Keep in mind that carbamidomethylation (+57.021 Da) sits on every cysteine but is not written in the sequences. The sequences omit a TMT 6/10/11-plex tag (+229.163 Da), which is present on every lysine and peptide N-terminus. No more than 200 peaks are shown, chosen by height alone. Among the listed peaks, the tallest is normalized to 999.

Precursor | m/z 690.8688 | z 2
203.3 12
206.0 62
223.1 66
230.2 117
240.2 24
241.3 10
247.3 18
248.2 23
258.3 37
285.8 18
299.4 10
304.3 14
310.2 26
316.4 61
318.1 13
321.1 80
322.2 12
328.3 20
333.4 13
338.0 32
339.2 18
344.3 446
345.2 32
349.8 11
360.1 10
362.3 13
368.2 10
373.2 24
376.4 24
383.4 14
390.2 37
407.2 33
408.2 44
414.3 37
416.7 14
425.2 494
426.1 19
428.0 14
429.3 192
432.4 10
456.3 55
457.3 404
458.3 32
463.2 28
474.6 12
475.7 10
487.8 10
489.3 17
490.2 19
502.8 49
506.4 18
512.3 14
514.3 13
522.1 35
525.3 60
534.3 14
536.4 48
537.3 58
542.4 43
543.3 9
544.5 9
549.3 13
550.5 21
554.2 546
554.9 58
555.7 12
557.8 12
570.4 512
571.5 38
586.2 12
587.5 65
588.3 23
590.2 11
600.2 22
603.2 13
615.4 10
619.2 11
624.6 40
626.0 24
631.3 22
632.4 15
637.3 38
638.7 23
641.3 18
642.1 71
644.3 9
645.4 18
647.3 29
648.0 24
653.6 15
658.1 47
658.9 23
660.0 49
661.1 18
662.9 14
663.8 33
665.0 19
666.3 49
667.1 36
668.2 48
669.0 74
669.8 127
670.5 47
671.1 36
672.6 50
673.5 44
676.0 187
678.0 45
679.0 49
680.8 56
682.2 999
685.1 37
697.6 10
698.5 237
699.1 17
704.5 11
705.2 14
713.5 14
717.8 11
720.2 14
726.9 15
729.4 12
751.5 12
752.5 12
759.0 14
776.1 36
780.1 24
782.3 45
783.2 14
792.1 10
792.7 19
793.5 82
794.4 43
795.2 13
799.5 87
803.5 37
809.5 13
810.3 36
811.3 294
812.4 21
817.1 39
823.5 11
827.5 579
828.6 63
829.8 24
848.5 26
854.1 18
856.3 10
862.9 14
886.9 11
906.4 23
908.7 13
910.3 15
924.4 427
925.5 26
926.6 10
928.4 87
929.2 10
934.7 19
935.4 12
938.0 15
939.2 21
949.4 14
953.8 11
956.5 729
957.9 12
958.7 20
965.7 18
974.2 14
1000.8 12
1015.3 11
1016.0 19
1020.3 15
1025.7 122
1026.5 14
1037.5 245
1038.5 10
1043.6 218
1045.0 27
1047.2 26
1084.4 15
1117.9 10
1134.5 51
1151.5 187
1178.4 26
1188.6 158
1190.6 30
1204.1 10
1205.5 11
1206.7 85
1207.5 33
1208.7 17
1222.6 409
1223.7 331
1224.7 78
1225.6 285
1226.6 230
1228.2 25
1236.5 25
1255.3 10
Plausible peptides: {"NLLQEESYR": "very strong, 99%"}
PTMs: only the fixed ones; Chemical formula: C57[13C]4H98N15[15N]O20; Precursor mass error: -1.3 ppm; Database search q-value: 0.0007; Protein match: Ankyrin repeat and SOCS box protein 1 (Asb1, Q9WV74); Position in protein: 56-64; Precursor neutral mass: 1379.723 Da; Order not fixed by the main ion series: none
What each peak is: 425.2 -> y(3), 554.2 -> y(4), 811.3 -> y(6), 924.4 -> y(7), 1037.5 -> y(8), 344.3 -> b(1), 457.3 -> b(2), 570.4 -> b(3), 698.5 -> b(4), 827.5 -> b(5), 956.5 -> b(6), 1043.6 -> b(7), 1206.7 -> b(8), 321.1 -> y(2)-NH3, 407.2 -> y(3)-H2O, 408.2 -> y(3)-NH3, 1025.7 -> b(7)-H2O, 1188.6 -> b(8)-H2O, 429.3 -> a(2), 542.4 -> a(3), 670.5 -> a(4), 799.5 -> a(5), 928.4 -> a(6), 682.2 -> p-H2O²⁺, 426.1 -> y(3) iso1, 458.3 -> b(2) iso1, 571.5 -> b(3) iso1, 812.4 -> y(6) iso1, 828.6 -> b(5) iso1, 925.5 -> y(7) iso1, 1038.5 -> y(8) iso1, 1207.5 -> b(8) iso1

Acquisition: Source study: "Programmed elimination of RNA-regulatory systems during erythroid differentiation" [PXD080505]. The study covers Homo sapiens and Mus musculus. Conditions of this sample: material: sorted blood reticulocytes; method: TMT multiplexed, SPS-MS3 with FAIMS; fraction: BPRP fraction 02. Digest: trypsin. Fragmentation was done with CID. Fragment m/z values are accurate only to about 0.5.